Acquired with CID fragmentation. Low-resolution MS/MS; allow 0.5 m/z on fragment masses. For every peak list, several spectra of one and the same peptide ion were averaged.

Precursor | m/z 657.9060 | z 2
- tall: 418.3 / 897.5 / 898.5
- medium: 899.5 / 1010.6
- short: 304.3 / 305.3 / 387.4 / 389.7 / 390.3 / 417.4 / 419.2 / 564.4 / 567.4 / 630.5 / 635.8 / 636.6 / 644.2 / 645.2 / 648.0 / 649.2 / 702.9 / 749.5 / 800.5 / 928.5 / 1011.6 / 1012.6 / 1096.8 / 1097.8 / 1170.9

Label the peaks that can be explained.
y_3 (387.4), y_8 (897.5), b_1 (418.3), b_6 (928.5), a_1 (390.3), b_1 isotope (419.2), y_8 isotope (898.5)

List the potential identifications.
[iTRAQ8plex]-IPAVQDLVR
Probability correct: 95%
Could also be: none